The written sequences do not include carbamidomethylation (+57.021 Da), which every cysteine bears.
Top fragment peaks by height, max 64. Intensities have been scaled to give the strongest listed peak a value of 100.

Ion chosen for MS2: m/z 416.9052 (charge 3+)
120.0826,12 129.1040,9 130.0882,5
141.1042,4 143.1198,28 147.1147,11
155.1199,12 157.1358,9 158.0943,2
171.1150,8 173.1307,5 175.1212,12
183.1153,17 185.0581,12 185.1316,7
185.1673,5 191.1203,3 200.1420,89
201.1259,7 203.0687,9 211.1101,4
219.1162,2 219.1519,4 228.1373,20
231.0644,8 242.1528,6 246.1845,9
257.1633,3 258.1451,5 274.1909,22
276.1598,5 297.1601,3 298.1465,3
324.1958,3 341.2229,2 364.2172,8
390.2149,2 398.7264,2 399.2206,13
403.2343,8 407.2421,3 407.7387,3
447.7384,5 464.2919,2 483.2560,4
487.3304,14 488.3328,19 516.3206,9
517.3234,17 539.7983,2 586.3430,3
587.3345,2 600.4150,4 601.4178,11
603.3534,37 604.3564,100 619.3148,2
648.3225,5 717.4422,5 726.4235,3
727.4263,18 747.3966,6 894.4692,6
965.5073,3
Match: AVLAFVEKDEK [near certain, 99%]
Chemical formula: C57H93N13O18 | Monoisotopic mass: 1247.6762 Da | Cleavages seen: 7 of 10 | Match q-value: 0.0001 | Source protein: P-type Ca(2+) transporter (RAK27_13130, A0AAW9K151) | Position in protein: 407-417 | Species: Carnobacterium maltaromaticum | Neutral mass: 1247.694 Da
Interpreted peaks: 120.0826 immonium F; 129.1040 y(1)-H2O+; 130.0882 y(1)-NH3+; 143.1198 a(2)+; 147.1147 y(1)+; 171.1150 b(2)+; 258.1451 y(2)-H2O+; 276.1598 y(2)+; 447.7384 y(7)++; 483.2560 y(8)++; 539.7983 y(9)++; 648.3225 y(5)+; 747.3966 y(6)+; 894.4692 y(7)+; 965.5073 y(8)+

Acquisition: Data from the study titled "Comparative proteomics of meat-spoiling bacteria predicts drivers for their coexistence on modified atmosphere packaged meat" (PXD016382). Enzyme used for proteolysis: trypsin. The instrument was Q Exactive HF-X, and the fragmentation method was HCD.